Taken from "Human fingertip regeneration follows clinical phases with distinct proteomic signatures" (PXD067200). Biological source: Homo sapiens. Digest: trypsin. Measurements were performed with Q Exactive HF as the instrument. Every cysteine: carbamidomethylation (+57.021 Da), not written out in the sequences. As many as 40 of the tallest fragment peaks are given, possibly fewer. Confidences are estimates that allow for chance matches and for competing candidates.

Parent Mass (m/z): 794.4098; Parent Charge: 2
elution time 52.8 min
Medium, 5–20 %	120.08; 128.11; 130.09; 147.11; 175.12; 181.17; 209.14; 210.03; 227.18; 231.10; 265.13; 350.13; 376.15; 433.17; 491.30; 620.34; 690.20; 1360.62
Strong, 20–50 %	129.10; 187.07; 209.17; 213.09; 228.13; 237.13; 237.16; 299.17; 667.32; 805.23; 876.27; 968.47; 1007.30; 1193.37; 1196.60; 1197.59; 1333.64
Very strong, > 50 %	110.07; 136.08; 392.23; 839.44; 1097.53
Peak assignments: y9 at 1097.53; y7 at 839.44; H immonium at 110.07; b3 at 392.23; b2-H2O at 237.16; y11 at 1333.64; y10 at 1196.60; internal VH at 237.13; y11(2+) at 667.32; y8 at 968.47; internal TE-H2O at 213.09; y1 at 175.12; b4 at 491.30; a2 at 227.18; internal TE at 231.10; internal VH-CO at 209.14; b5 at 620.34; a1 at 128.11
Matches:
- [Acetyl]-LVHVEEPHTETVR, 0.75